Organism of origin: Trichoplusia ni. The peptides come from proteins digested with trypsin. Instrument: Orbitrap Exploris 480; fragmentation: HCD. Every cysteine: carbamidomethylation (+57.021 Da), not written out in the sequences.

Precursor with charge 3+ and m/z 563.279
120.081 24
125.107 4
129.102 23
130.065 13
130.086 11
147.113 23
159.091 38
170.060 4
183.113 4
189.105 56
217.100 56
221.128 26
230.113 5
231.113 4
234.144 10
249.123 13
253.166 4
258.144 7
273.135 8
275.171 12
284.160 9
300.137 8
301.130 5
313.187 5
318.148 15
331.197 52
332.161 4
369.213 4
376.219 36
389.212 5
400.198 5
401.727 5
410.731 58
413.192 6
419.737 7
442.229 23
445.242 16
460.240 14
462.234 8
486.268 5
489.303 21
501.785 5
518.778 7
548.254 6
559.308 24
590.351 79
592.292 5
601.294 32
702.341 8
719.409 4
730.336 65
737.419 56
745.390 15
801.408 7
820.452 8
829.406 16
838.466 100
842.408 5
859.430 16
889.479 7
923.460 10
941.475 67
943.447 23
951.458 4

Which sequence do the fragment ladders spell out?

The uncharged mass of the precursor at m/z 563.279 (3+) is 1686.815 Da.

y ladder, read from the C-terminal end, beginning with water plus a proton (19.018):
y1 147.113: +128.095 = K
y2 234.144: +87.031 = S
y3 331.197: +97.053 = P
y4 460.240: +129.043 = E
y5 559.308: +99.068 = V
y6 745.390: +186.082 = W
y7 859.430: +114.040 = N
Delta (MH+ - last y): 828.39 = a stretch of undetermined residues

b ladder from the N-terminus, baseline proton = 1.007:
b(n) 486.268: +485.261 = a stretch of undetermined residues
b(n) 601.294: +115.026 = D
b(n) 730.336: +129.042 = E
b(n) 829.406: +99.070 = V
b(n) 943.447: +114.041 = N

So far the sequence reads <gap 485.261>DEVNWVEPSK, with masses in place of the unread parts.

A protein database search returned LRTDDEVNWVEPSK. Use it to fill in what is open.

485.261: LRTD, 485.260 by calculation
The whole peptide comes to 1686.821 Da, against 1686.815 measured.

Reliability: 99%
Assigned peaks: 129.102 = y1-H2O | 130.086 = y1-NH3 | 147.113 = y1 | 159.091 = immonium W | 234.144 = y2 | 253.166 = b2-NH3 | 313.187 = y3-H2O | 331.197 = y3 | 400.198 = VNW internal | 442.229 = y4-H2O | 460.240 = y4 | 486.268 = b4 | 559.308 = y5 | 601.294 = b5 | 702.341 = a6 | 730.336 = b6 | 745.390 = y6 | 801.408 = a7 | 829.406 = b7 | 842.408 = y7-NH3 | 859.430 = y7 | 941.475 = y8-NH3 | 943.447 = b8